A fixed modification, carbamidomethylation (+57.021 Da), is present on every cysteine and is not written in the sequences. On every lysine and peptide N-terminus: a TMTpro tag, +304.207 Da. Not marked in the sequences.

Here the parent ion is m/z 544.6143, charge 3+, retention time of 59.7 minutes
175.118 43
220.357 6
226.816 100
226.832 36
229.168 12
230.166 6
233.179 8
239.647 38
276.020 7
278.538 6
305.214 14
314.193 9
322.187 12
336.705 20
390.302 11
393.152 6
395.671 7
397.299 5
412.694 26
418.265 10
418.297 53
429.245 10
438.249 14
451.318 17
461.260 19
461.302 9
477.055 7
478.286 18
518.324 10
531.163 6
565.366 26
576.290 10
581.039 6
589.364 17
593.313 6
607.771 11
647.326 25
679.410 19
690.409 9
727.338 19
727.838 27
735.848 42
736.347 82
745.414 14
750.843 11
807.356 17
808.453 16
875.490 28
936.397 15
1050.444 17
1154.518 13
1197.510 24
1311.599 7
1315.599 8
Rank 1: LFNECADFRR
Chance of being right: 99%
PTMs: only the fixed ones; Elemental formula: C65[13C]7H111N19[15N]2O20S; Theoretical neutral mass: 1630.8211 Da; Matched intensity: 41%; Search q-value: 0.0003
Peak labels: b1 (418.297) | y1 (175.118) | y3(2+) (239.647) | b2 (565.366) | y6(2+) (412.694) | y5-NH3 (647.326) | y9-NH3 (1197.510) | y3-NH3 (461.260) | b3 (679.410) | y3 (478.286) | y6-NH3 (807.356) | y8-NH3 (1050.444) | b4 (808.453) | y7-NH3 (936.397) | whole tag (305.214) | a1 (390.302) | y9(2+) (607.771) | y4-NH3 (576.290) | y2-NH3 (314.193) | y4 (593.313)

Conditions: Digestion enzyme: trypsin. The mass spectrometer used for acquisition was Orbitrap Fusion Lumos.